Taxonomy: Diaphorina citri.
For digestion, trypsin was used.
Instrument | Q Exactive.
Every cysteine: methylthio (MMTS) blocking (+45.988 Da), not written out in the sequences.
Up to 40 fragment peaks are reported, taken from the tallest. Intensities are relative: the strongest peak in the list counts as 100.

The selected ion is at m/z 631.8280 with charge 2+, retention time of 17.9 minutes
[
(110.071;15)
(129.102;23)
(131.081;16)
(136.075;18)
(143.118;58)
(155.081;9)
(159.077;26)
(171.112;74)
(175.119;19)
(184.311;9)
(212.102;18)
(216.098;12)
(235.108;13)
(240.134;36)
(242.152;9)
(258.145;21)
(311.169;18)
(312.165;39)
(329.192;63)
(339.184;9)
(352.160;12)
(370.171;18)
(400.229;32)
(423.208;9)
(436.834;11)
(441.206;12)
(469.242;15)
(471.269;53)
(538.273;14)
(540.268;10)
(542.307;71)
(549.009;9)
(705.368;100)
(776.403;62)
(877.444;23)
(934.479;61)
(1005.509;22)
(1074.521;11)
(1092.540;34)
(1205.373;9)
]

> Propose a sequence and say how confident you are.
VASAGTAYAAAPGR
Estimated confidence: high, 99%
Not ruled out: nothing close

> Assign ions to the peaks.
int. AS-CO (131.08) | Imm-Y (136.08) | a2 (143.12) | int. PG (155.08) | int. AS (159.08) | b2 (171.11) | y1 (175.12) | int. SAG (216.10) | int. AY (235.11) | b3-H2O (240.13) | b3 (258.15) | b4-H2O (311.17) | y3-NH3 (312.17) | y3 (329.19) | y4 (400.23) | b6-H2O (469.24) | y5 (471.27) | y6 (542.31) | y7 (705.37) | y8 (776.40) | y9 (877.44) | y11 (1005.51) | y12-H2O (1074.52) | y12 (1092.54)

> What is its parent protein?
RNA-binding protein squid-like (LOC103506472, A0A1S3CWC7), residues 197 to 210.